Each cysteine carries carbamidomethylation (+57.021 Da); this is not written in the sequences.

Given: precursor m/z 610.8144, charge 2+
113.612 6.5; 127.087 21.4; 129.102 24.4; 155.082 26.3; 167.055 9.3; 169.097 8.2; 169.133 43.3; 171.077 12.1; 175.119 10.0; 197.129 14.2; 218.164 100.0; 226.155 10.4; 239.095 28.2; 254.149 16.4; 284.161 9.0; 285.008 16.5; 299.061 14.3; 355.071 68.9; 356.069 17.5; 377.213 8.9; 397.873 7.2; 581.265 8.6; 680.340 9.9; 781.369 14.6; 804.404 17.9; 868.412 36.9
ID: VGPVSTVGM[+15.9949]TEK [probable]
Modifications: oxidation on M9
Monoisotopic mass: 1219.6118 Da
Precursor error: +2.0 ppm
Explained intensity: 23%
Backbone bonds with an ion: 5 of 11
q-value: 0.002
Neutral mass: 1219.614 Da
Order taken from the database: V1-P3, G8-K12
Annotated peaks:
113.612 6.5 <unknown>; 127.087 21.4 <unknown>; 129.102 24.4 <a2>; 155.082 26.3 <unknown>; 167.055 9.3 <unknown>; 169.097 8.2 <unknown>; 169.133 43.3 <unknown>; 171.077 12.1 <unknown>; 175.119 10.0 <unknown>; 197.129 14.2 <unknown>; 218.164 100.0 <unknown>; 226.155 10.4 <a3>; 239.095 28.2 <unknown>; 254.149 16.4 <b3>; 284.161 9.0 <internal-PVS>; 285.008 16.5 <unknown>; 299.061 14.3 <unknown>; 355.071 68.9 <unknown>; 356.069 17.5 <unknown>; 377.213 8.9 <unknown>; 397.873 7.2 <unknown>; 581.265 8.6 <y5>; 680.340 9.9 <y6>; 781.369 14.6 <y7>; 804.404 17.9 <unknown>; 868.412 36.9 <y8>

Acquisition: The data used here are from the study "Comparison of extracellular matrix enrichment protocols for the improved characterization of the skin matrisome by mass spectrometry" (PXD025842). The material is from Mus musculus. Experimental condition: material: back skin; extract: enzymatic decellularization (phospholipase A2). Digestion enzyme: trypsin. Data acquired on Q Exactive HF.